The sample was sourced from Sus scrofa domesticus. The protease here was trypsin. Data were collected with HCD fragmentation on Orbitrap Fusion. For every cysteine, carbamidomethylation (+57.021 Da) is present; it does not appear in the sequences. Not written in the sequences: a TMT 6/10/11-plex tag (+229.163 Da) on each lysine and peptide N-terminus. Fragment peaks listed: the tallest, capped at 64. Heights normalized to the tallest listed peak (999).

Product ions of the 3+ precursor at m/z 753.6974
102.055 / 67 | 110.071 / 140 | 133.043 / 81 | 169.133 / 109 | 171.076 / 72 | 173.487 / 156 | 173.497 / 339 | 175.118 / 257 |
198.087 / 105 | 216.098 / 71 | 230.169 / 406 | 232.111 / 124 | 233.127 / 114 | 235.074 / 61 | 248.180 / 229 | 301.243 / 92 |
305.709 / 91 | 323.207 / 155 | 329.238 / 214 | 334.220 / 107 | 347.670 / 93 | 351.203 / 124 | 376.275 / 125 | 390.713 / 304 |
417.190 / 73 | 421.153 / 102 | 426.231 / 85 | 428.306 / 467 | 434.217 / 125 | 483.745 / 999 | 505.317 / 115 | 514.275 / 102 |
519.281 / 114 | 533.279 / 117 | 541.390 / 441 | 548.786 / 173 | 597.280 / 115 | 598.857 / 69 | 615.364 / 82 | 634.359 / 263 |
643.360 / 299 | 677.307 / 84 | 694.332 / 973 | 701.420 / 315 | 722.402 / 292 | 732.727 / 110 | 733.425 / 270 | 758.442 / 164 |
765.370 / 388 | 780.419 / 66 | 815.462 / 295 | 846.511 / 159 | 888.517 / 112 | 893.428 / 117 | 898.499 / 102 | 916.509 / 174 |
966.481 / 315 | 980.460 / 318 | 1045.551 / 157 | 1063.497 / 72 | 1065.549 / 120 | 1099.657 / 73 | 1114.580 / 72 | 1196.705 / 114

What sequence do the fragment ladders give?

The precursor appears at m/z 753.6974 with charge 3+; its neutral mass is 2258.070 Da.

y ladder, starting at 19.018 for water plus a proton, read from the C-terminus:
y1 175.118: +156.100 = R
y3 434.217: +259.099 = tentatively C(+57.02) + V, or M + Q, order unknown
y4 597.280: +163.063 = Y
y5 694.332: +97.052 = P
y6 765.370: +71.038 = A
y7 893.428: +128.058 = Q
y8 980.460: +87.032 = S
Gap between the last y ion and the whole peptide (MH+): 1278.62 = a gap that this step does not resolve

Here is the b series, read from the N-terminus and starting from a proton (1.007):
b1 329.238: +328.231 = V with the terminal +229.16
b2 428.306: +99.068 = V
b3 541.390: +113.084 = L/I
b4 701.420: +160.030 = C(+57.02)
b5 758.442: +57.022 = G
b6 815.462: +57.020 = G
b7 916.509: +101.047 = T
b8 1045.551: +129.042 = E

Given the precursor mass, the b ion at 1045.551 and the y ion at 980.460 break bonds that are 234.07 apart: tentatively M(+15.99) + S, order unknown

Result: VVLCGGTE[234.07]SQAPY[259.099]R, incomplete where a mass is shown. Each L may be isoleucine.

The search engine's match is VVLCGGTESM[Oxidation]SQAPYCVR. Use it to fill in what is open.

Gap 234.07 -> SM[Oxidation] (234.067)
Gap 259.099 -> C[Carbamidomethyl]V (259.099)
Whole peptide: calculated 2258.070 Da, measured 2258.070.

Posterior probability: 0.99
Peaks accounted for: y1 175.118, y3 434.217, y4 597.280, y5 694.332, y5(2+) 347.670, y6 765.370, y7 893.428, y8 980.460, b1 329.238, b2 428.306, b3 541.390, b4 701.420, b5 758.442, b6 815.462, b7 916.509, b8 1045.551, y3-NH3 417.190, y5-NH3 677.307, y9-CH4SO 1063.497, b7-H2O 898.499, b9-H2O 1114.580, a1 301.243, a7 888.517, int(SQ-H2O) 198.087, int(SQ) 216.098, int(SM[Oxidation]) 235.074, int(PYC) 421.153, imm E 102.055, imm C(cam) 133.043, cleaved tag 230.169
Another precursor seems to contribute: AGVGEHADVPGPVIVEEK, charge 3, m/z 754.42; its peaks: y1 376.275, y2 505.317, y3 634.359, b5 643.360, y4 733.425, b6 780.419, y5 846.511, b8 966.481, b9 1065.549, y8 1099.657, y9 1196.705